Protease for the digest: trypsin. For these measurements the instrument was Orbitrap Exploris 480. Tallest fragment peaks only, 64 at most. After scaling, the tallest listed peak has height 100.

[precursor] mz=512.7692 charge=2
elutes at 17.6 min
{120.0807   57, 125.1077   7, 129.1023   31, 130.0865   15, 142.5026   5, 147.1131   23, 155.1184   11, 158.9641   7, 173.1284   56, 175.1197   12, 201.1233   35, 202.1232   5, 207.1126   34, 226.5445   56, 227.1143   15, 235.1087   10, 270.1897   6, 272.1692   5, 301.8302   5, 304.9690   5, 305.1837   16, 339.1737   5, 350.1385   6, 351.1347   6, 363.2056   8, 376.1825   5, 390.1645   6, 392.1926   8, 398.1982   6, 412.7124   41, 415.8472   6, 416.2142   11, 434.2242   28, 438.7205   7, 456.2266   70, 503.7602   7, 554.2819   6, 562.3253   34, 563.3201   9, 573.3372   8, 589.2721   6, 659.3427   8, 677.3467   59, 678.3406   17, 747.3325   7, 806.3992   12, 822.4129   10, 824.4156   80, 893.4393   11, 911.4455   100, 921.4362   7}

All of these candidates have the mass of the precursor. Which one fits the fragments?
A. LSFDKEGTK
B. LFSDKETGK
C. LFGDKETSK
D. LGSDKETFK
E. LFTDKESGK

Answer: A, LSFDKEGTK. Matched b and y ions: 11 for A, 8 for B, 3 for C, 3 for D and 3 for E.

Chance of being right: 0.99
Marked peaks: 147.1131 is y1, 305.1837 is y3, 434.2242 is y4, 562.3253 is y5, 677.3467 is y6, 339.1737 is y6(2+), 824.4156 is y7, 412.7124 is y7(2+), 911.4455 is y8, 456.2266 is y8(2+), 201.1233 is b2, 129.1023 is y1-H2O, 130.0865 is y1-NH3, 416.2142 is y4-H2O, 659.3427 is y6-H2O, 806.3992 is y7-H2O, 893.4393 is y8-H2O, 173.1284 is a2, 503.7602 is precursor-H2O(2+), 207.1126 is internal-SF-CO, 235.1087 is internal-SF, 120.0807 is Imm-F